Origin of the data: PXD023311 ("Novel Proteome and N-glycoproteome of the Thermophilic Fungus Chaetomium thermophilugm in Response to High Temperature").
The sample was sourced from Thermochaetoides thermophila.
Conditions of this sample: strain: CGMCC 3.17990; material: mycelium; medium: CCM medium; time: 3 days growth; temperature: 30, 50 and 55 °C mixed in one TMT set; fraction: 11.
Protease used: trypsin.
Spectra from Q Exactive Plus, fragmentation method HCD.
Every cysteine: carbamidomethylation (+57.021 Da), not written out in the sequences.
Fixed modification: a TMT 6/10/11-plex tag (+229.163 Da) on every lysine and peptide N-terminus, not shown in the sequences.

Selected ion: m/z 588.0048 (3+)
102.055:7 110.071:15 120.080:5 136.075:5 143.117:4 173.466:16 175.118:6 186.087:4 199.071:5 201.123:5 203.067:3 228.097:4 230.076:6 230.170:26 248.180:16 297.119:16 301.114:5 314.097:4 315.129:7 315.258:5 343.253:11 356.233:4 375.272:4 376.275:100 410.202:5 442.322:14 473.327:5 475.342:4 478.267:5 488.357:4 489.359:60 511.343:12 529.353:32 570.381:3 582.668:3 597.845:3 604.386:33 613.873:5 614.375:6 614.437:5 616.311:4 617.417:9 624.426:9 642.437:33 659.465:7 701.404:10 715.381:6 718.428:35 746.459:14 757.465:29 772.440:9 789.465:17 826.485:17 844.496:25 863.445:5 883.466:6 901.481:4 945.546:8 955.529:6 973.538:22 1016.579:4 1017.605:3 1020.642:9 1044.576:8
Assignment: IVSLN[+0.9840]SEANDLK
Probability correct: 99%
Competing matches: n/a
PTMs: deamidation on N5
Chemical formula: C71[13C]8H134N16[15N]2O26
Error: -0.0 ppm
From protein: Eukaryotic translation initiation factor 2 subunit gamma (CTHT_0054370, G0SBQ1)
Residues: 363-374
Protein's organism: Chaetomium thermophilum
Order not fixed by the main ion series: none
Fragment annotation: 102.055 -> imm E; 186.087 -> int(AN); 201.123 -> int(SL); 203.067 -> int(N[+0.9840]S); 230.076 -> int(ND); 230.170 -> cleaved tag; 297.119 -> int(EAN-18); 301.114 -> int(AND); 315.129 -> int(EAN); 315.258 -> a1; 343.253 -> b1; 376.275 -> y1; 442.322 -> b2; 489.359 -> y2; 511.343 -> b3-18; 529.353 -> b3; 604.386 -> y3; 624.426 -> b4-18; 642.437 -> b4; 701.404 -> y4-17; 718.428 -> y4; 757.465 -> b5; 772.440 -> y5-17; 789.465 -> y5; 826.485 -> b6-18; 844.496 -> b6; 901.481 -> y6-17; 945.546 -> a7; 955.529 -> b7-18; 973.538 -> b7; 1016.579 -> a8; 1044.576 -> b8